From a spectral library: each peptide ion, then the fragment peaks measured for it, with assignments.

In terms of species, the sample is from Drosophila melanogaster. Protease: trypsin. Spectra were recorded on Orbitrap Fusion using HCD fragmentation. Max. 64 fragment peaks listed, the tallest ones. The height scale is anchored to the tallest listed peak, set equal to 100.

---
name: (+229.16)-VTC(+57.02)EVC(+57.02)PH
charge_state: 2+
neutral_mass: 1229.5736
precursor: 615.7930
mz: [1075.5226,1072.5112,978.4581,950.4626,942.4904,887.4479,873.4212,827.4642,818.4271,790.4323,774.3546,719.3587,691.3638,628.3486,597.2978,590.3163,589.3330,576.3550,572.3057,562.3217,558.3448,526.3176,499.3077,457.2965,447.3120,445.2601,430.2858,429.3019,413.1593,391.1274,376.2747,358.2281,330.2331,329.2380,326.1704,301.2428,290.0800,289.1613,272.1347,262.0850,255.1084,253.1290,242.1495,235.1185,230.1696,214.1546,212.1025,207.1237,188.1593,183.1489,176.1594,175.1187,173.1493,166.0608,158.0922,156.0765,143.1177,133.0428,120.0807,116.0705,116.0163,115.0864,112.0869,110.0712]
h: [7,9,9,17,8,8,5,3,33,19,4,100,34,6,4,26,5,4,3,9,4,3,7,12,4,3,15,4,3,5,4,18,8,18,4,11,3,48,13,4,3,42,4,46,42,7,4,8,5,3,3,17,3,5,6,93,12,31,3,4,7,3,5,42]
assignment: [null,null,"b6+","a6+",null,null,null,null,"b5+","a5+",null,"b4+","a4+",null,null,"b3+",null,null,"b3-H2O+","a3+",null,null,null,null,null,null,"b2+",null,"y3+","int TC(+57.02)E",null,null,null,"b1+",null,"a1+","int C(+57.02)E",null,null,"int TC(+57.02)",null,"y2+",null,"y2-H2O+","intact tag",null,null,null,null,null,null,null,null,null,null,"y1+",null,"immonium C(cam)",null,null,null,null,null,"immonium H"]
Confidence in the match: 0.99

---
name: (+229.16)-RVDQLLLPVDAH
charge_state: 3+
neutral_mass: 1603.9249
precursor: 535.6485
mz: [1285.4966,954.5905,926.6007,841.5090,658.3595,551.0511,546.2788,545.3107,545.2761,530.5325,514.4266,489.7986,477.7990,421.2579,407.2593,364.7158,300.6865,285.7708,246.6024,239.1066,227.9576,227.1132,204.7966,176.4370,175.1189,172.4052,171.1131,158.0920,156.0766,132.1381,122.7496,110.0711]
h: [14,17,17,20,18,13,22,13,21,12,12,12,33,41,20,27,41,14,13,12,63,24,14,12,22,15,13,16,100,13,14,65]
assignment: [null,"b6+","a6+","b5+",null,null,null,null,null,null,null,null,"b6++","b5++",null,"b4++","b3++",null,null,null,null,"y2+",null,null,null,null,null,null,"y1+",null,null,"immonium H"]
Confidence in the match: 0.99

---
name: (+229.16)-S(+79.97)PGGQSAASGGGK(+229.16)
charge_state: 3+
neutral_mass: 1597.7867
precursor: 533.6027
mz: [894.3907,876.3804,823.3538,805.3433,796.4138,788.3167,768.4189,736.3217,725.3773,708.3248,707.3669,705.4083,687.3973,656.3566,644.3557,638.3453,634.3714,625.2900,616.3608,608.2635,551.2421,547.3395,510.2864,490.3180,453.2652,438.6936,433.2966,412.1805,403.6692,403.1751,397.1679,394.1703,389.1780,376.2751,368.6643,363.1922,354.1868,319.6763,313.1483,304.6351,299.1910,276.1245,264.1602,255.1082,252.0974,245.6625,238.0817,233.6163,230.1697,217.1518,199.0710,198.0870,186.0869,184.6280,181.0605,176.1595,173.1492,159.0761,153.0656,145.0605,141.0657,117.0657,115.0501,113.0708]
h: [4,11,7,59,7,5,6,34,12,5,11,35,11,5,6,10,82,13,6,70,53,100,16,74,13,6,45,24,6,60,49,7,6,22,11,4,16,6,19,14,22,45,5,10,7,5,8,6,37,10,6,23,11,6,8,8,6,21,6,16,7,9,8,7]
assignment: ["b7+","b7-H2O+","b6+","b6-H2O+","b7-H3PO4+",null,null,"b5+","b6-H3PO4+","a5+",null,"y6+","y6-H2O+",null,null,"b5-H3PO4+","y5+",null,"y5-H2O+","b4+","b3+","y4+","b4-H3PO4+","y3+","b3-H3PO4+",null,"y2+",null,null,null,"b1+",null,null,"y1+",null,null,null,null,null,null,null,null,null,null,null,"y3++",null,null,"intact tag","y2++",null,null,"int GQ",null,null,null,null,"int SA",null,"int SG","int SA-H2O","int SG-CO","int GG",null]
Confidence in the match: 0.99

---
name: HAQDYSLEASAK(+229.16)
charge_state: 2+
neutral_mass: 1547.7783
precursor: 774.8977
mz: [1412.7306,1341.6897,1340.6866,1324.6617,1323.6782,1213.6338,1212.6345,1098.6055,1097.6022,935.5419,934.5385,848.5110,847.5064,766.3930,758.4680,757.8794,757.4781,734.4232,716.4120,703.2877,702.2846,685.2783,684.2748,615.2532,605.3818,604.3854,587.2563,557.3501,534.3441,505.3174,459.1507,452.1878,447.3120,447.2633,434.1786,428.3064,407.1560,376.2749,366.1297,337.1612,329.2377,319.1507,315.1289,302.1248,301.2436,298.1038,244.0925,243.1339,230.1694,227.9648,209.1028,200.1025,192.0767,188.1593,181.1080,175.1562,175.1185,173.1494,166.0610,164.0817,138.0660,136.0866,136.0753,110.0711]
h: [8,11,3,4,4,9,4,10,4,14,11,9,7,3,3,2,4,15,4,3,2,3,3,3,25,5,4,3,19,5,3,14,11,3,2,4,2,26,2,6,9,29,8,5,3,2,4,3,32,2,79,5,3,3,50,2,2,3,3,5,3,8,5,100]
assignment: [null,null,"y10+",null,null,null,"y9+",null,"y8+",null,"y7+",null,"y6+",null,null,null,null,"y5+","y5-H2O+",null,"b6+",null,"b6-H2O+","b5+","y4+",null,"b11++",null,"y3+",null,null,"b4+","y2+",null,"b4-H2O+",null,"int QDY","y1+","int DYS","b3+",null,"b3-H2O+","int AQD",null,null,null,"int QD","int LE","intact tag",null,"b2+","int AQ",null,null,"a2+",null,null,null,null,null,null,null,"immonium Y","immonium H"]
Confidence in the match: 0.99